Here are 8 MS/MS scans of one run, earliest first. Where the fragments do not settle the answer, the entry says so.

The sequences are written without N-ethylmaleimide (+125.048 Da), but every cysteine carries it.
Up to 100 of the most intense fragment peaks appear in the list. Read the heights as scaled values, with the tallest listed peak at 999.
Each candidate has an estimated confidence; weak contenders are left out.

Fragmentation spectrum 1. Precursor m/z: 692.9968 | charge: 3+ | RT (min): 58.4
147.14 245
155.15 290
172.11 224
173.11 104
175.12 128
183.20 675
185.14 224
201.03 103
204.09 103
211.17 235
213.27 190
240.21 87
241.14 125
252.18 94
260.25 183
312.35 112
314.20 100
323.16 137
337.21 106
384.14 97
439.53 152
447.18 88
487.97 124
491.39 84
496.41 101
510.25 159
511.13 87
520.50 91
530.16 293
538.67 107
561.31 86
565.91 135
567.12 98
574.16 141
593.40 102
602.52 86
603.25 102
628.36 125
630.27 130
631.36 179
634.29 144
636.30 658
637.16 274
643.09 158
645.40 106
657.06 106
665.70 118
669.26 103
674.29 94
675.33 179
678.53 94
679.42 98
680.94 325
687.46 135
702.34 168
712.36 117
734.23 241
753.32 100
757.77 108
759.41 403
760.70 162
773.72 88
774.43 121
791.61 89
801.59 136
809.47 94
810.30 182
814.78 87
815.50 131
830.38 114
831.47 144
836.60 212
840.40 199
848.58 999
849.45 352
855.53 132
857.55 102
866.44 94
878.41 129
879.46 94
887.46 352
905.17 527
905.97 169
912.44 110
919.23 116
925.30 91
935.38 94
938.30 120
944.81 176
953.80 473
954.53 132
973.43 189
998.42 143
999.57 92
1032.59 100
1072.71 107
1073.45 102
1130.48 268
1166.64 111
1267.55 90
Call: GNPICSLHDQGAGGN[+0.9840]GNVLK
Certainty: fairly confident
Lower-ranked matches: none close
Mass error: -0.4 ppm
Matched intensity: 34%
Bonds covered: 13 of 19
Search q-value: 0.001
Order not shown by the fragments: G1-N2, C5-L7, D9-Q10, G16-V18
Ions assigned:
848.58	y16(2+)
636.30	y18(3+)
905.17	y17(2+)
953.80	y18(2+)
759.41	y8
887.46	y10
1130.48	y12
147.14	y1
172.11	b2
260.25	y2
810.30	b7
702.34	y7
634.29	y13(2+)
565.91	y12(2+)
628.36	y6-NH3
241.14	a3
774.43	b15(2+)
830.38	y9
645.40	y6
669.26	a6
1267.55	y13

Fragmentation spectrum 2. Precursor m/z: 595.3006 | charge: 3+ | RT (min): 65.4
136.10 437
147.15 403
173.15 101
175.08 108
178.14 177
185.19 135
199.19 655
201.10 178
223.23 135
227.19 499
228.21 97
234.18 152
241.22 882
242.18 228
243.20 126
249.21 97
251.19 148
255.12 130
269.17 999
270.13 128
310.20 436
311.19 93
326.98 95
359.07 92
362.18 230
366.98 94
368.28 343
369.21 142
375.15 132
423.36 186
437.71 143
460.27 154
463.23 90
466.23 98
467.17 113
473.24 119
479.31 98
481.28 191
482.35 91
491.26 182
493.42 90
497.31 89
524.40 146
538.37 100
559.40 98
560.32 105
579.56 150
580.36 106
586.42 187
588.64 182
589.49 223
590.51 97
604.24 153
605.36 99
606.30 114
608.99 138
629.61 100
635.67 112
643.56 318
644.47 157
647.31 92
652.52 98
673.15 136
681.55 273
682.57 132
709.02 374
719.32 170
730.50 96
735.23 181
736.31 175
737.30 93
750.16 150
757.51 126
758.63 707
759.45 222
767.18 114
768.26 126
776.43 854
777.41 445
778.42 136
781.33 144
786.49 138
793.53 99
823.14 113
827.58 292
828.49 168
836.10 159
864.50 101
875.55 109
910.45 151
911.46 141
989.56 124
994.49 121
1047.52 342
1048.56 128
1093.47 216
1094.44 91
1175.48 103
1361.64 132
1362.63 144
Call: [+26.0157]-IEVLQQHENEDIYK
Certainty: leaning
Lower-ranked matches: none close
Ions assigned:
269.17	b2
241.22	a2
758.63	y12(2+)
136.10	imm(Y)
310.20	y2
147.15	y1
709.02	y11(2+)
368.28	b3
1047.52	y8
643.56	y10-H2O(2+)
681.55	b11(2+)
589.49	prec-H2O(3+)
481.28	b4
423.36	y3
910.45	y7
251.19	b2-H2O
524.40	y8(2+)
781.33	y6
437.71	b7(2+)
1361.64	b11
1048.56	y8 13C
823.14	y13(2+)
1175.48	y9
538.37	y4
652.52	y10(2+)
559.40	b9(2+)
493.42	b8-H2O(2+)

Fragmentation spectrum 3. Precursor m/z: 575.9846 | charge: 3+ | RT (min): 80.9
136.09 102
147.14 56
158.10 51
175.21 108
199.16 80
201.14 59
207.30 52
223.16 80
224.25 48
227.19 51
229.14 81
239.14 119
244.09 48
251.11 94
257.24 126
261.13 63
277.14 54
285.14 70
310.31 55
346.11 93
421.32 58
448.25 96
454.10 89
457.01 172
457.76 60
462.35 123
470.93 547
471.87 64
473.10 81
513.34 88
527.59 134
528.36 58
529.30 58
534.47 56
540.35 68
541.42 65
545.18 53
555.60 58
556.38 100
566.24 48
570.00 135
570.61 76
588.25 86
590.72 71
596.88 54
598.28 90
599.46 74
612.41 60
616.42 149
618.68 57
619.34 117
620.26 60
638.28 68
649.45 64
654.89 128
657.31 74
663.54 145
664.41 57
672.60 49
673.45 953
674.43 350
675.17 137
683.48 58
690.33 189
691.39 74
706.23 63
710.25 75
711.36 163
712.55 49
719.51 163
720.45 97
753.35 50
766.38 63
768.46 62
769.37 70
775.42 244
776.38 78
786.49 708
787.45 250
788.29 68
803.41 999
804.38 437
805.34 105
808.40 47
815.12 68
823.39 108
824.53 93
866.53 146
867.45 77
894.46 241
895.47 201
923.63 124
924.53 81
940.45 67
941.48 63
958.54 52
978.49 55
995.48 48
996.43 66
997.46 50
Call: [+42.0106]-RYQEALHLGSQLLR
Certainty: leaning
Lower-ranked matches: none close
Ions assigned:
803.41	b6
673.45	y6
786.49	y7
470.93	b7(2+)
804.38	b6 13C
674.43	y6 13C
787.45	y7 13C
775.42	a6
690.33	b5
616.42	y5
663.54	b11(2+)
570.00	prec-H2O(3+)
527.59	b8(2+)
923.63	y8
619.34	b4
175.21	y1
136.09	imm(Y)
924.53	y8 13C
199.16	b1
691.39	b5 13C
940.45	b7
620.26	b4 13C
529.30	y4
158.10	y1-NH3

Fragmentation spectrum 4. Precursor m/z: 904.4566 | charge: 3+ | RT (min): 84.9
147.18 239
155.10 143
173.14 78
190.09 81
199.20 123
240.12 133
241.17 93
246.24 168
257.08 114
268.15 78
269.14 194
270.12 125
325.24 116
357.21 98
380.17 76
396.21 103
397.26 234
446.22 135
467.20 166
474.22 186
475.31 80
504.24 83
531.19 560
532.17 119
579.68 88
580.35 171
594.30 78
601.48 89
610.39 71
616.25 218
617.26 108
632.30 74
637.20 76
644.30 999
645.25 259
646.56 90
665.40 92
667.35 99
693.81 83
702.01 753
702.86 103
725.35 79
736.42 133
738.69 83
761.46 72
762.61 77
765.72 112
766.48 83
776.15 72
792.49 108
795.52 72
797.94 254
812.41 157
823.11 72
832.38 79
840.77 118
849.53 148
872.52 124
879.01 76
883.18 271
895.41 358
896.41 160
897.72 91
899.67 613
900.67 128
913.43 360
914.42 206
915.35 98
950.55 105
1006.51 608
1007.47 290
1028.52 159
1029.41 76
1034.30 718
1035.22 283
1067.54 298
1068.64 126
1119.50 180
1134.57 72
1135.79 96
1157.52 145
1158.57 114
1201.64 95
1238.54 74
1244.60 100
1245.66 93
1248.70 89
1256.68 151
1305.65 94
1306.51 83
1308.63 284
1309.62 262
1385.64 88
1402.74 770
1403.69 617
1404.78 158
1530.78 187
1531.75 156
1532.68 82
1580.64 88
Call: [+43.0058]-M[+15.9949]FHGIPATPGIGAPGNKPELYEEVK
Certainty: tentative
Lower-ranked matches: none close
Ions assigned:
1402.74	y12
702.01	y12(2+)
1034.30	y20(2+)
1403.69	y12 13C
899.67	y17(2+)
1006.51	y8
1007.47	y8 13C
147.18	y1
1530.78	y14
246.24	y2
1531.75	y14 13C
667.35	y5
357.21	y3-H2O
1305.65	y11
646.56	b13-H2O(2+)
1248.70	y10
504.24	y4
1306.51	y11 13C
725.35	b6-NH3
1238.54	b12
1134.57	y9

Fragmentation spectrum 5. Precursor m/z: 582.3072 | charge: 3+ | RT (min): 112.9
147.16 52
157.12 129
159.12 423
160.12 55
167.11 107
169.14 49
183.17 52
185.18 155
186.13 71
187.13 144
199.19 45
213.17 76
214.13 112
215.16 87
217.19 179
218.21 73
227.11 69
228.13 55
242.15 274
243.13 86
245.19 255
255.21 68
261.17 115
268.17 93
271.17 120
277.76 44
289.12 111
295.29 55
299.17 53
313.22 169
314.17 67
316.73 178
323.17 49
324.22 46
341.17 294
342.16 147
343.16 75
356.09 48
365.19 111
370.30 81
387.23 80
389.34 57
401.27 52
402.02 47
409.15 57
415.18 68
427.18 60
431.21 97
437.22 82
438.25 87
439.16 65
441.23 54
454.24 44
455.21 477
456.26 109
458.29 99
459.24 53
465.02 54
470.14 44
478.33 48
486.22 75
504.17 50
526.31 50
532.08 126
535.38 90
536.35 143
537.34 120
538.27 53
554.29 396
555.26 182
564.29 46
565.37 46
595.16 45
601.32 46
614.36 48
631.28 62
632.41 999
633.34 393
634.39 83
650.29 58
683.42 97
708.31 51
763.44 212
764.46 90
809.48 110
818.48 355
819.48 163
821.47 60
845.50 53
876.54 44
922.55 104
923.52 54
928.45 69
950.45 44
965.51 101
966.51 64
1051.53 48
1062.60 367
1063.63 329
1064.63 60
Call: [+42.0106]-AAGVNVEPFWPGLFAK
Certainty: tentative
Lower-ranked matches: none close
Ions assigned:
632.41	y6
455.21	b5
159.12	imm(W)
554.29	b6
633.34	y6 13C
1062.60	y9
818.48	y7
341.17	b4
242.15	b3
555.26	b6 13C
316.73	y6(2+)
313.22	a4
819.48	y7 13C
185.18	b2
536.35	b6-H2O
157.12	a2
532.08	y9(2+)
214.13	a3
365.19	y3
456.26	b5 13C
167.11	b2-H2O
965.51	y8
683.42	b7
268.17	y5(2+)
535.38	y5
438.25	b5-NH3
437.22	b5-H2O
966.51	y8 13C
147.16	y1
323.17	b4-H2O
478.33	y4
614.36	y6-H2O

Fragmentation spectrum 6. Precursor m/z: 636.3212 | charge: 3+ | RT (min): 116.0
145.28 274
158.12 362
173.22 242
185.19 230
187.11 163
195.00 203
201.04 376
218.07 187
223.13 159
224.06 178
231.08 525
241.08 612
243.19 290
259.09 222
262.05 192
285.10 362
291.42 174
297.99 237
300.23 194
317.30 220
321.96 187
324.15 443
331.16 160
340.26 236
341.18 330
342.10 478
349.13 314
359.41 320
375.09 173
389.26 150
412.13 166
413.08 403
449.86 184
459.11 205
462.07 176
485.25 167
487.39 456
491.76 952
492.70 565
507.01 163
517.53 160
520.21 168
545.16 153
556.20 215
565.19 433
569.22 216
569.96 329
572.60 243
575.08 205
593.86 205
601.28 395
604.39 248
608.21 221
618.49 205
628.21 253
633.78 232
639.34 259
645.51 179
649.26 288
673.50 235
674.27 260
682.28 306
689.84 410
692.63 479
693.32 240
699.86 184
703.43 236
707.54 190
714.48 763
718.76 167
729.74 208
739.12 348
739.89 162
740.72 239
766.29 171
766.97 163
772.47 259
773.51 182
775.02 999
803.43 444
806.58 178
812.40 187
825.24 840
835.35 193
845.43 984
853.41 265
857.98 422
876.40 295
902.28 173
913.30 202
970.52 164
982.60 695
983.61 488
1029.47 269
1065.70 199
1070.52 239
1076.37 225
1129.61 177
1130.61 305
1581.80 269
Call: [+42.0106]-DTTALSFFHMLNGAALR
Certainty: fairly confident
Lower-ranked matches: none close
Mass error: +0.6 ppm
Matched intensity: 31%
Bonds covered: 11 of 16
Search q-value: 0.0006
Order not shown by the fragments: T3-A4, S6-F7, G13-A14, A15-R17
Ions assigned:
845.43	y8
491.76	y9(2+)
825.24	y15(2+)
714.48	y7
982.60	y9
231.08	a2
983.61	y9 13C
487.39	y5
565.19	y10(2+)
857.98	b16-H2O(2+)
601.28	y6
158.12	b1
739.12	y13(2+)
341.18	y3-H2O
359.41	y3
682.28	y12(2+)
673.50	y12-H2O(2+)
259.09	b2
1129.61	y10

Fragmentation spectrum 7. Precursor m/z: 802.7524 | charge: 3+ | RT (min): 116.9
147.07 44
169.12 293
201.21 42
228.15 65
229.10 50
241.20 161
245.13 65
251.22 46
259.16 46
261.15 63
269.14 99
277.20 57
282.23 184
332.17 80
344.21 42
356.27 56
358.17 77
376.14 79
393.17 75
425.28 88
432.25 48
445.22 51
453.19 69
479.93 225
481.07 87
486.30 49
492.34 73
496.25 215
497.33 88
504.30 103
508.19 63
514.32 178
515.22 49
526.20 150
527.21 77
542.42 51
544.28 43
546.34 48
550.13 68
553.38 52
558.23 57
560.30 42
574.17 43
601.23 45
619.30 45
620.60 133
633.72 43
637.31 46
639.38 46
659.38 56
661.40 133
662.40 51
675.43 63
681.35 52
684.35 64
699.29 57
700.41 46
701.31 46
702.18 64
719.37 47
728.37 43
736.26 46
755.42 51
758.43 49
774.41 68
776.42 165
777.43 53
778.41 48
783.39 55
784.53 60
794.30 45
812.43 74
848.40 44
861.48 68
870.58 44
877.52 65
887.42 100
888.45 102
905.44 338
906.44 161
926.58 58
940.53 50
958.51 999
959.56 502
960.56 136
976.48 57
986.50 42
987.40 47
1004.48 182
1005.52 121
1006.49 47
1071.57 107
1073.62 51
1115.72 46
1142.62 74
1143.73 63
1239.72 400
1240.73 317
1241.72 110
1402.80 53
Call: [+42.0106]-LLSSAFDEVYPALPSDVQTAIK
Certainty: leaning
Lower-ranked matches: none close
Ions assigned:
958.51	y9
959.56	y9 13C
1239.72	y12
905.44	b8
1240.73	y12 13C
479.93	y9(2+)
496.25	b5-H2O
1004.48	b9
514.32	b5
776.42	b7
906.44	b8 13C
241.20	a2
620.60	y12(2+)
661.40	b6
1005.52	b9 13C
1071.57	y10
888.45	b8-NH3
887.42	b8-H2O
269.14	b2
497.33	b5-H2O 13C
425.28	b4-H2O
1142.62	y11
861.48	y8
774.41	y7
1143.73	y11 13C
356.27	b3
659.38	y6
1402.80	y13
777.43	b7 13C
662.40	b6 13C
940.53	y9-H2O
758.43	b7-H2O
515.22	b5 13C
432.25	y4
251.22	b2-H2O
147.07	y1
560.30	y5
986.50	b9-H2O

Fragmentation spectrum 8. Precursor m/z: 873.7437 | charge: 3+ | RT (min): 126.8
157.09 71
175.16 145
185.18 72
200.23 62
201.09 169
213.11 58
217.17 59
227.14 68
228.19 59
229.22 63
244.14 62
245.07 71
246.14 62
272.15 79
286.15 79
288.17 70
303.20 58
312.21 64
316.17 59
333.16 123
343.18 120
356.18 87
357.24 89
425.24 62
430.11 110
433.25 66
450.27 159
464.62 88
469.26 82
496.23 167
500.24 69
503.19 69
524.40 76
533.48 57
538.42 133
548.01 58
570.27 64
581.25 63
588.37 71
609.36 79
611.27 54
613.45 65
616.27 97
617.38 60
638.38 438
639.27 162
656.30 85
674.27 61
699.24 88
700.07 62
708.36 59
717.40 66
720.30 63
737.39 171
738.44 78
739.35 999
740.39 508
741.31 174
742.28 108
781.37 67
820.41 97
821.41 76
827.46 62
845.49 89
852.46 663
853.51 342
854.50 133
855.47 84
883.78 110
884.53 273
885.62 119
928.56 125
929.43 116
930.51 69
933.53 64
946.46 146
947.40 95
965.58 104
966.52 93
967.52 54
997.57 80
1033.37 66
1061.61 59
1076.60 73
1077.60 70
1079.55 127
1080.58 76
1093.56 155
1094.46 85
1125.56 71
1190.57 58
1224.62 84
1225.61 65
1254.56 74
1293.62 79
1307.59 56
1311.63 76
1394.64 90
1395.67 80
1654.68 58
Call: FPEELTQTFMSCNLITGMFQR isolated at M+1
Certainty: confident
Lower-ranked matches: none close
Matched intensity: 53%
Bonds covered: 18 of 20
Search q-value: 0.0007
Order not shown by the fragments: F1-P2
Ions assigned:
739.35	y6
852.46	y7
740.39	y6 13C
638.38	y5
853.51	y7 13C
639.27	y5 13C
450.27	y3
1093.56	b9
946.46	b8
175.16	y1
1079.55	y9
883.78	b14(2+)
965.58	y8
616.27	b5
947.40	b8 13C
1394.64	y11
845.49	b7
356.18	b3-H2O
1094.46	b9 13C
656.30	b11(2+)
1224.62	b10
1395.67	y11 13C
1293.62	b11-H2O
286.15	y2-NH3
1311.63	b11
1080.58	y9 13C
245.07	b2
588.37	a5
157.09	y1-H2O
503.19	b4
227.14	b2-H2O
717.40	b6
433.25	y3-NH3
1225.61	b10 13C
581.25	y4
217.17	a2
1061.61	y9-H2O
303.20	y2
1307.59	y10

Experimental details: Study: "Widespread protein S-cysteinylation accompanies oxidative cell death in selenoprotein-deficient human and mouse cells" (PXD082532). Species in the dataset: Homo sapiens and Mus musculus. Conditions of this sample: extract: in-gel tryptic digest. The proteins underwent trypsin digestion. Fragmentation by HCD; spectra measured on Orbitrap Fusion Lumos. Fragment tolerance: 0.5 m/z.